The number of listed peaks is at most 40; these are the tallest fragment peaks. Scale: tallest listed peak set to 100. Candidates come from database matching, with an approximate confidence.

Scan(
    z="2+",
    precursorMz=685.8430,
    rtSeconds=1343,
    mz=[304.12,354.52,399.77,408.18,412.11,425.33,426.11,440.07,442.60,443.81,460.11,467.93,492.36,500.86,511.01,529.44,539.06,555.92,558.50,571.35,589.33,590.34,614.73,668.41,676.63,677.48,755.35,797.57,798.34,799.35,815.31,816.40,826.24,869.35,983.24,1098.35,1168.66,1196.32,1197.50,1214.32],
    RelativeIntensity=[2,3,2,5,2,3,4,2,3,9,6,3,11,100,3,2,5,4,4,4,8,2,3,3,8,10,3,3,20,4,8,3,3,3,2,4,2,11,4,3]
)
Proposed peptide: AAIDNAPEERER
ID confidence: very strong, 99%
Modified residues: none | Chemical formula: C55H91N19O22 | Monoisotopic mass: 1369.6586 Da | Precursor error: +9.4 ppm | Matched intensity: 71% | Cleavages seen: 8 of 11 | Protein: Elongation factor Tu (tuf, A0A2T5IP87) | Organism: Trichococcus patagoniensis | Precursor neutral mass: 1369.671 Da | Order not shown by the fragments: I3-D4, P7-E8
Labelled peaks:
- y2, 304.12
- y3, 460.11
- y4, 589.33
- y6, 815.31
- y6(2+), 408.18
- y7(2+), 443.81
- y8(2+), 500.86
- y10(2+), 614.73
- b11, 1196.32
- y6-17, 798.34
- y7-17, 869.35
- y8-17, 983.24
- y9-17, 1098.35
- b5-17, 467.93
- b6-17, 539.06
- y4+i, 590.34
- y6-17+i, 799.35
- y6+i, 816.40
- b11+i, 1197.50

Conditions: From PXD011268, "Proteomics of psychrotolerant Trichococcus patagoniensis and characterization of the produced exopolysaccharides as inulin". Source species: Trichococcus patagoniensis. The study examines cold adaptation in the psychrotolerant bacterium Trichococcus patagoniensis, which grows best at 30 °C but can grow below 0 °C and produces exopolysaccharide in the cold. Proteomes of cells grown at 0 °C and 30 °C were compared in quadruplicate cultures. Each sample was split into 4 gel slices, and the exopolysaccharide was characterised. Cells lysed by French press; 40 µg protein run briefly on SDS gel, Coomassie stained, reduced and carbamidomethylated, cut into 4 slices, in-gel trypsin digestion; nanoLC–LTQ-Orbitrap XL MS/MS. The sample: strain: DSM 18806T; material: cells; treatment: growth at 0 °C; extract: French press lysate, in-gel tryptic digest; fraction: gel slice c. The proteins were cleaved with trypsin. For these spectra the fragmentation method was CID. MS2 resolution: low (0.5 m/z tolerance).